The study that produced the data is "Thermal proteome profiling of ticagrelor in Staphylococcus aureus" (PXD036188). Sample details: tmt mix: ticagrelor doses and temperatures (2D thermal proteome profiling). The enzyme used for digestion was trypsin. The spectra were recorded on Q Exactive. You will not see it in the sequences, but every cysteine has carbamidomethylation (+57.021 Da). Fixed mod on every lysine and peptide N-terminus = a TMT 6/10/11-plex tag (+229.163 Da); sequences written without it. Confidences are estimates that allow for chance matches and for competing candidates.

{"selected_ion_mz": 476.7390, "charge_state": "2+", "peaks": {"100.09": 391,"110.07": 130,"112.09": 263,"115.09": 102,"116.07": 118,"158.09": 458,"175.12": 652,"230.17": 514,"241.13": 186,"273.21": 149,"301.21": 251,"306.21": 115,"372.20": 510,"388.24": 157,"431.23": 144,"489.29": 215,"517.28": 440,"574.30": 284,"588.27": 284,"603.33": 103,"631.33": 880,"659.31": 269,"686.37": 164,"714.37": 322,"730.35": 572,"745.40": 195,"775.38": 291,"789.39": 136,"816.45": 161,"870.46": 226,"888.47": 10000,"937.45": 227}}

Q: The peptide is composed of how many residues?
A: The peptide has 7 residues.

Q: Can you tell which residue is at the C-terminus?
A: Arginine, R.

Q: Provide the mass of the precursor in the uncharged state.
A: The calculation (m/z − 1.00728) × 2 returns 951.463 Da.

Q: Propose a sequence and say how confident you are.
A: ASEGGM[Oxidation]R (confidence 99%)

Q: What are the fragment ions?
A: 112.09 is imm R-NH3 | 158.09 is y1-NH3 | 175.12 is y1 | 230.17 is cleaved tag | 273.21 is a1 | 301.21 is b1 | 372.20 is y4-CH4SO | 388.24 is b2 | 489.29 is a3 | 517.28 is b3 | 574.30 is b4 | 588.27 is y6-CH4SO | 603.33 is a5 | 631.33 is b5 | 714.37 is b6-CH4SO

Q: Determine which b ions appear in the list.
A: b1, b2, b3, b4 and b5.

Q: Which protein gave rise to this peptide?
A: DNA-directed DNA polymerase (dnaX, A0A641AAS7), residues 209 to 215 (shared; other genes: 8).

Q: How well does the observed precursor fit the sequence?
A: -1.3 ppm, based on a calculated m/z of 476.7396.

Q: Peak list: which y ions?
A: y1.